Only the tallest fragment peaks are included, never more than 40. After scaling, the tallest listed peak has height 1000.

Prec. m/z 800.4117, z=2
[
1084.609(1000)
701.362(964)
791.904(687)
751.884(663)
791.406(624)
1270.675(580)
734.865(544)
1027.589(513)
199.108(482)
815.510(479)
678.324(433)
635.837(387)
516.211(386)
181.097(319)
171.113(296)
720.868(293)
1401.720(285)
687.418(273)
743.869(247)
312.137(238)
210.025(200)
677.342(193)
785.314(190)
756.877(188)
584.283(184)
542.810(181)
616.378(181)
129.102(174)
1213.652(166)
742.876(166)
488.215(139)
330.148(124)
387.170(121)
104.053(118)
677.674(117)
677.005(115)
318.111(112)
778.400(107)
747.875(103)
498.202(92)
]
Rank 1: PTMGEGPDKARSQLL (confidence 99%)
Modified residues: none | Formula: C67H114N20O23S | Calculated mass: 1598.8086 Da | Precursor error: +0.1 ppm | Cleavages seen: 11 of 14 | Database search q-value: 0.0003 | Precursor neutral mass: 1598.809 Da | Specificity: one end was not made by the enzyme
Peak identities: {"y5+": 616.38, "y6+": 687.42, "y7+": 815.51, "y9+": 1027.59, "y10+": 1084.61, "y10++": 542.81, "y11+": 1213.65, "y12+": 1270.68, "y12++": 635.84, "y13+": 1401.72, "y13++": 701.36, "y14++": 751.88, "b2+": 199.11, "b3+": 330.15, "b4+": 387.17, "b5+": 516.21, "b8+": 785.31, "b13++": 678.32, "b14++": 734.87, "y14-H2O++": 742.88, "b2-H2O+": 181.10, "b3-H2O+": 312.14, "b5-H2O+": 498.20, "a2+": 171.11, "a5+": 488.22, "precursor-H2O++": 791.41, "precursor-NH3++": 791.90, "int(MGE)": 318.11, "Imm-M": 104.05}

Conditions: This one is from Homo sapiens. Sample details: material: prefrontal cortex, sarkosyl-insoluble filament extract; clinical group: FTLD-TDP type C; extract: sarkosyl-insoluble, chymotrypsin digest; fraction: 2. Protease: chymotrypsin. How were the spectra acquired? On Q Exactive Plus, using HCD.